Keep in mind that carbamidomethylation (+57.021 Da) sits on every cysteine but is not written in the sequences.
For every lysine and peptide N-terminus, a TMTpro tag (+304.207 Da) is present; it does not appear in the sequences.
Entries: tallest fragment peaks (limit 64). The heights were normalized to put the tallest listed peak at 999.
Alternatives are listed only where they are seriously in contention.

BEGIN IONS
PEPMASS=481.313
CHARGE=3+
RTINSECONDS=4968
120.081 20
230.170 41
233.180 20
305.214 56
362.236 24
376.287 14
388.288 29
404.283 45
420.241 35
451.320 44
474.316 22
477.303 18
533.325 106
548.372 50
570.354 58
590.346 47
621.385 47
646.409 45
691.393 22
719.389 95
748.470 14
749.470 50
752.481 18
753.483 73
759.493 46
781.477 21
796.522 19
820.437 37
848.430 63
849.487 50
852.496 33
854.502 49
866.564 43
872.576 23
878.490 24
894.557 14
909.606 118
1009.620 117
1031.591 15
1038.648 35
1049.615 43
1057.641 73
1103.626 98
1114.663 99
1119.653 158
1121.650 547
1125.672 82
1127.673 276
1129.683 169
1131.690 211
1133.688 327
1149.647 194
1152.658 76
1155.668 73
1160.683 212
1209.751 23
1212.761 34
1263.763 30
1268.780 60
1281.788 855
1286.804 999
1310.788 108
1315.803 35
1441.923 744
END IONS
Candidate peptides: not identified

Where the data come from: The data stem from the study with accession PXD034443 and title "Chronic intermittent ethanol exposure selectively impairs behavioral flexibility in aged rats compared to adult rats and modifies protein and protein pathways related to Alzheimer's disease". Sample origin: Rattus norvegicus. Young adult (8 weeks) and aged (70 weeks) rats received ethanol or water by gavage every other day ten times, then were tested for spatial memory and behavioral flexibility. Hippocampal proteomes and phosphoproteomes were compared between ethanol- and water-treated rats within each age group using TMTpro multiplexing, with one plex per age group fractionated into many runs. Conditions of this sample: material: hippocampus; time: young adult (8 weeks old at start); tmt mix: ethanol gavage and water gavage rats; fraction: 17. The proteins were cleaved with trypsin. Instrument = Q Exactive HF.